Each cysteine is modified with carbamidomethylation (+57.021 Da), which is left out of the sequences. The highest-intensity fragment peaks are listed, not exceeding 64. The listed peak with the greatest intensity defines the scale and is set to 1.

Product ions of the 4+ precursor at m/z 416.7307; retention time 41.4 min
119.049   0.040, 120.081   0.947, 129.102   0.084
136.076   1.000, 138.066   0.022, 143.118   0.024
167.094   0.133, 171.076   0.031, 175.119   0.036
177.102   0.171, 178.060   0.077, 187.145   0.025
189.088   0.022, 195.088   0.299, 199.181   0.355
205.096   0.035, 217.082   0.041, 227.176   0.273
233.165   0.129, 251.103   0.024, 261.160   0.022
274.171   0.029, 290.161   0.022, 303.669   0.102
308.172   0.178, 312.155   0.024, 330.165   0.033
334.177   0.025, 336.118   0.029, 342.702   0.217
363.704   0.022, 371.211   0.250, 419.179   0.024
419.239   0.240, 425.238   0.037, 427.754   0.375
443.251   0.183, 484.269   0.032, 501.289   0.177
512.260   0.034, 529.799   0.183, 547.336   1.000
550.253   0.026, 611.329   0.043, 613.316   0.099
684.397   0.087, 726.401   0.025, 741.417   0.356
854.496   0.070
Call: ILTDYGFIGHPFRK
Match confidence: confident
PTMs: none | Formula: C80H118N20O19 | Precursor mass error: +3.3 ppm | Intensity explained: 91% | Cleavages seen: 8 of 13 | Observed mass: 1662.894 Da | Stretches of unproven order: T3-D4, P11-K14
Matched peaks:
119.049   0.040 (?), 120.081   0.947 (imm F), 129.102   0.084 (y_1-18)
136.076   1.000 (imm Y), 138.066   0.022 (?), 143.118   0.024 (?)
167.094   0.133 (int. GH-28), 171.076   0.031 (?), 175.119   0.036 (?)
177.102   0.171 (int. GF-28), 178.060   0.077 (?), 187.145   0.025 (?)
189.088   0.022 (int. TD-28), 195.088   0.299 (int. GH), 199.181   0.355 (a_2)
205.096   0.035 (int. GF), 217.082   0.041 (int. TD), 227.176   0.273 (b_2)
233.165   0.129 (int. FI-28), 251.103   0.024 (?), 261.160   0.022 (int. FI)
274.171   0.029 (y_4^2+), 290.161   0.022 (?), 303.669   0.102 (?)
308.172   0.178 (int. IGH), 312.155   0.024 (int. LTD-18), 330.165   0.033 (int. LTD)
334.177   0.025 (?), 336.118   0.029 (int. DYG), 342.702   0.217 (y_5^2+)
363.704   0.022 (?), 371.211   0.250 (y_6^2+), 419.179   0.024 (?)
419.239   0.240 (y_7-17^2+), 425.238   0.037 (b_4-18), 427.754   0.375 (y_7^2+)
443.251   0.183 (b_4), 484.269   0.032 (?), 501.289   0.177 (y_8^2+)
512.260   0.034 (?), 529.799   0.183 (y_9^2+), 547.336   1.000 (y_4)
550.253   0.026 (?), 611.329   0.043 (y_10^2+), 613.316   0.099 (?)
684.397   0.087 (y_5), 726.401   0.025 (?), 741.417   0.356 (y_6)
854.496   0.070 (y_7)

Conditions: Species of origin: Burkholderia sp. H5.7(2011). Sample conditions: strain: SRS-46; genome: SAMN08567954; material: cells; treatment: uranyl nitrate; dose: 1000 µM uranium; time: 1 day; medium: 4 M medium with 0.04% yeast extract. The peptides result from digestion with trypsin. The instrument in this experiment was Q Exactive.